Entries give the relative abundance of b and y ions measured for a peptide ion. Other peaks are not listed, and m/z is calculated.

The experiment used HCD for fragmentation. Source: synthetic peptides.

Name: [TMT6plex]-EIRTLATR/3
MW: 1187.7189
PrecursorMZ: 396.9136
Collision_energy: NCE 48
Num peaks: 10
175.119 100 y1
276.167 12 y2
314.703 15 b3++
347.204 33 y3
359.213 81 b1
415.764 7 y7++
421.768 4 b5++
460.288 17 y4
472.297 18 b2
561.336 16 y5

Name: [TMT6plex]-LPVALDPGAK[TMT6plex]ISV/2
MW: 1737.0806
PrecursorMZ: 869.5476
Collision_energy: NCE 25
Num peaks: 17
343.254 90 b1
440.307 1 b2
539.375 5 b3
610.413 7 b4
675.460 3 y4
698.424 26 y12++
710.950 11 b10++
723.497 8 b5
767.492 21 b11++
811.008 9 b12++
838.524 90 b6
900.572 100 y7
1015.599 8 y8
1063.635 1 b9
1128.683 3 y9
1199.720 3 y10
1395.841 35 y12

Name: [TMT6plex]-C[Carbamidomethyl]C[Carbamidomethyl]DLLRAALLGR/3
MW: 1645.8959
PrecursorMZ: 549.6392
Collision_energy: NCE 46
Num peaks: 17
175.119 34 y1
232.140 11 y2
345.224 7 y3
390.201 16 b1
458.309 8 y4
491.830 14 y9++
524.267 12 b6++
529.346 19 y5
550.232 7 b2
559.786 7 b7++
595.305 15 b8++
600.383 38 y6
629.358 5 y11++
651.847 5 b9++
665.258 100 b3
778.343 25 b4
891.427 9 b5

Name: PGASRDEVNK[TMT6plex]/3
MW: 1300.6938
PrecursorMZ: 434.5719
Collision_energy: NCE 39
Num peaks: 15
155.081 7 b2
226.119 1 b3
292.643 2 b6++
357.164 3 b7++
376.276 8 y1
490.319 18 y2
495.283 2 y6++
538.799 6 y7++
574.317 14 y8++
584.279 1 b6
589.387 5 y3
602.828 100 y9++
713.321 5 b7
718.430 4 y4
833.457 4 y5

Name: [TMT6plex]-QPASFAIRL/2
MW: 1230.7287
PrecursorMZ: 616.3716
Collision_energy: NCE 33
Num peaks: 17
132.102 1 y1
288.203 3 y2
358.229 100 b1
401.287 1 y3
437.761 2 y8++
455.282 2 b2
472.324 1 y4
526.319 3 b3
550.824 30 b8++
613.351 8 b4
619.393 2 y5
706.425 3 y6
760.419 8 b5
777.462 2 y7
831.456 18 b6
874.515 72 y8
944.540 6 b7

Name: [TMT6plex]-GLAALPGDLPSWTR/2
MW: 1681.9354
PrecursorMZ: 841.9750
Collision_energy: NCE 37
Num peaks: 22
175.119 20 y1
276.167 4 y2
287.192 25 b1
400.276 33 b2
462.246 4 y3
471.313 51 b3
542.350 97 b4
549.278 3 y4
646.331 17 y5
655.434 66 b5
759.415 100 y6
809.508 2 b7
874.442 2 y7
924.535 33 b8
931.463 3 y8
1028.516 39 y9
1037.619 8 b9
1141.600 8 y10
1212.637 8 y11
1221.704 1 b11
1283.674 8 y12
1396.758 3 y13

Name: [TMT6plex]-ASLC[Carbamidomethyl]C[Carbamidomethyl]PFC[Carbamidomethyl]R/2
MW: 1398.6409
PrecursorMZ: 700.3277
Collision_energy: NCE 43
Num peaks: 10
175.119 100 y1
301.207 49 b1
335.150 14 y2
388.239 40 b2
501.323 61 b3
579.271 40 y4
661.354 51 b4
739.301 17 y5
821.385 42 b5
1099.448 21 y8

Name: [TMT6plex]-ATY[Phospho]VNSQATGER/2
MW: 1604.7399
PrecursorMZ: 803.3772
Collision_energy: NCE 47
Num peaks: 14
175.119 100 y1
301.207 64 b1
304.162 13 y2
361.183 26 y3
402.255 46 b2
462.231 13 y4
533.268 16 y5
645.285 50 b3
661.326 12 y6
744.353 27 b4
748.358 11 y7
858.396 22 b5
862.401 12 y8
961.470 11 y9

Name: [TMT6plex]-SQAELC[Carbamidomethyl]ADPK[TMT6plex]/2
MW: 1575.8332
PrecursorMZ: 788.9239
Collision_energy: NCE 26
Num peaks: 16
317.202 2 b1
376.276 2 y1
445.261 3 b2
473.328 100 y2
516.298 2 b3
588.355 2 y3
645.341 6 b4
659.393 1 y4
758.425 5 b5
819.423 3 y5
918.455 3 b6
932.507 2 y6
989.492 2 b7
1061.550 1 y7
1104.519 82 b8
1132.587 1 y8

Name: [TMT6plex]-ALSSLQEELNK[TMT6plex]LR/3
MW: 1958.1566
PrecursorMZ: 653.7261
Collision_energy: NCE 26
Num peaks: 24
175.119 50 y1
288.203 7 y2
301.207 26 b1
380.256 8 y4++
414.291 22 b2
436.798 95 y5++
501.323 100 b3
565.840 12 y7++
588.355 18 b4
629.869 9 y8++
686.411 12 y9++
701.440 32 b5
729.927 12 y10++
759.504 11 y4
773.444 36 y11++
829.498 22 b6
829.986 54 y12++
836.488 38 b11++
872.588 9 y5
893.030 95 b12++
958.541 39 b7
1001.630 8 y6
1087.583 39 b8
1130.673 7 y7

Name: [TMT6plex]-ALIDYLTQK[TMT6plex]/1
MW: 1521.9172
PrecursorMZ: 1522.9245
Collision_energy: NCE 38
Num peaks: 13
301.207 44 b1
376.276 29 y1
414.291 53 b2
504.334 17 y2
527.375 20 b3
605.382 22 y3
642.402 100 b4
718.466 7 y4
805.466 24 b5
881.529 10 y5
918.550 12 b6
996.556 4 y6
1019.597 4 b7